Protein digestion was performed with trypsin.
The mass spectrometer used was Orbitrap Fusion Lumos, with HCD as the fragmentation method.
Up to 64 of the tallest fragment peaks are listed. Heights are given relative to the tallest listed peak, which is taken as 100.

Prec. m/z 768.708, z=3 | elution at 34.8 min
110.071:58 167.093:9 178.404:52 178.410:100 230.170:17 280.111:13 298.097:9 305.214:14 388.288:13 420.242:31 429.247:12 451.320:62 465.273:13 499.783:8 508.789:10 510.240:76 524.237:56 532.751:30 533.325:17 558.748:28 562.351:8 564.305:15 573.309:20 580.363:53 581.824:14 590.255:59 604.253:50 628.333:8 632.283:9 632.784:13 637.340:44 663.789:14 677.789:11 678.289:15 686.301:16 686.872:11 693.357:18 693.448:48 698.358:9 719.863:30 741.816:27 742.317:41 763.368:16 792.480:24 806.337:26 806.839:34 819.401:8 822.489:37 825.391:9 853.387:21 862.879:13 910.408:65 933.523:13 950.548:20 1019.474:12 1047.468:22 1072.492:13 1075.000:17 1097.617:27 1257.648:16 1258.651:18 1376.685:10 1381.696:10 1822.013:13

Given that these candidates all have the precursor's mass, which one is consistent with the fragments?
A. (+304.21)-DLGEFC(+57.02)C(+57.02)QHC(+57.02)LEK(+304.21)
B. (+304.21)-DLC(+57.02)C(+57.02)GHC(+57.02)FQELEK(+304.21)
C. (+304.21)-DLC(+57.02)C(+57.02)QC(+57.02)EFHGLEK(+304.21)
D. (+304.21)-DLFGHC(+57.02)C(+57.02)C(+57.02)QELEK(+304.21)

The answer is (+304.21)-DLC(+57.02)C(+57.02)GHC(+57.02)FQELEK(+304.21), option B. b and y ion matches: 7 for A, 19 for B, 9 for C and 11 for D.

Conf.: 0.99
Fragment annotation: 110.071 is immonium H, 298.097 is int HC(+57.02), 305.214 is intact tag, 420.242 is b1, 451.320 is y1, 524.237 is b6++, 533.325 is b2, 562.351 is y2-H2O, 580.363 is y2, 604.253 is b7++, 677.789 is b8++, 678.289 is b8++ 13C, 693.357 is b3, 693.448 is y3, 741.816 is b9++, 742.317 is b9++ 13C, 806.337 is b10++, 806.839 is b10++ 13C, 822.489 is y4, 825.391 is a4, 853.387 is b4, 862.879 is b11++, 910.408 is b5, 933.523 is y5-NH3, 950.548 is y5, 1019.474 is a6, 1047.468 is b6, 1097.617 is y6, 1257.648 is y7, 1258.651 is y7 13C, 1376.685 is y8-H2O